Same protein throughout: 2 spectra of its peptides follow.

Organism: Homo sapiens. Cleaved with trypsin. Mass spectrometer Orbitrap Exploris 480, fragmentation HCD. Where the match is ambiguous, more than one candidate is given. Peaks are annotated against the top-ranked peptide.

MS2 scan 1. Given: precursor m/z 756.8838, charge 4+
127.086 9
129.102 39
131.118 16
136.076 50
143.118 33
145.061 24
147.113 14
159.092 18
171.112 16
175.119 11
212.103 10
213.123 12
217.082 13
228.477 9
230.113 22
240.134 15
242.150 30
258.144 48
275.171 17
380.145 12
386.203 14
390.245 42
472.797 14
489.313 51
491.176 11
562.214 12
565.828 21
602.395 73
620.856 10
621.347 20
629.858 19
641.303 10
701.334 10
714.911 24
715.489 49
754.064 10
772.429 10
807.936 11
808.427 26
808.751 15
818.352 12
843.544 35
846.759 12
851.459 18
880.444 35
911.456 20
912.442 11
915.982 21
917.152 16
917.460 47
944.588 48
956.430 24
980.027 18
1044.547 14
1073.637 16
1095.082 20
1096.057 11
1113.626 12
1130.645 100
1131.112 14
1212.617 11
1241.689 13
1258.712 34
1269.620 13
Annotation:
1130.65,y10
602.40,y5
489.31,y4
136.08,imm. Y
715.49,y6
944.59,y8
258.14,b3
390.25,y3
129.10,y1-H2O
880.44,y24+++
843.54,y7
1258.71,y11
143.12,internal-GL-CO
242.15,internal-LQ
808.43,y22+++
714.91,y13++
145.06,b2
230.11,internal-QT
565.83,y10++
915.98,y17++
621.35,y11-NH3++
1095.08,y20++
629.86,y11++
980.03,y18++
851.46,y16++
1073.64,y9
171.11,internal-GL
240.13,b3-H2O
386.20,b4
472.80,y8++
147.11,y1
1044.55,y19++
217.08,internal-TD
1241.69,y11-NH3
380.15,internal-TDY
1113.63,y10-NH3
846.76,y23+++
807.94,y15++
620.86,y11-H2O++
754.06,y21+++
772.43,y14++
212.10,internal-QT-H2O
Potential peptides:
1) SGLQTDYATEKESADGLQGETQLLVSRK - very strong, 99%

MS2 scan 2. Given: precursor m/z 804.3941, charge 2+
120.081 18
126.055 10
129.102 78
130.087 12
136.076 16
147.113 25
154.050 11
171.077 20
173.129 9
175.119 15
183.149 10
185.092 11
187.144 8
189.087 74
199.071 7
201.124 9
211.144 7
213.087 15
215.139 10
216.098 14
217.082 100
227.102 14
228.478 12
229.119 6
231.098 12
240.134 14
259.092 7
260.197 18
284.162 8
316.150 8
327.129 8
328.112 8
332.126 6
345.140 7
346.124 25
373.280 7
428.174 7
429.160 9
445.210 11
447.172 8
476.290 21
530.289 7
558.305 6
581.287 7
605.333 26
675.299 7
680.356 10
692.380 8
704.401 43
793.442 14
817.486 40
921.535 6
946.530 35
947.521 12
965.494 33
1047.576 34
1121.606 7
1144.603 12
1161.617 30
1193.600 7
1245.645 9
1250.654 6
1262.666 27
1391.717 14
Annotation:
217.08,b2
129.10,y1-H2O
189.09,a2
704.40,y6
817.49,y7
946.53,y8
1047.58,y9
1161.62,y10
1262.67,y11
605.33,y5
346.12,b3
147.11,y1
476.29,y4
260.20,y2
213.09,internal-ET-H2O
216.10,internal-TN
1391.72,y12
130.09,y1-NH3
231.10,internal-ET
1144.60,y10-NH3
445.21,internal-IVEC
201.12,internal-VE-CO
429.16,b4-H2O
1245.65,y11-NH3
447.17,b4
328.11,b3-H2O
327.13,internal-ETN-H2O
259.09,internal-EE
373.28,y3
345.14,internal-ETN
199.07,b2-H2O
332.13,internal-VEC
229.12,internal-VE
Potential peptides:
1) SEETNTEIVECILK - very strong, 99%
Likely co-fragmented peptide: EKGSTLDLSDLEAEKLVMFQR (3+, m/z 803.75): y1 175.12, y4 581.29, y5 680.36, y6 793.44, y7 921.54, y9 1121.61, y10 1250.65

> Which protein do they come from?
Proliferation marker protein Ki-67 (MKI67, P46013).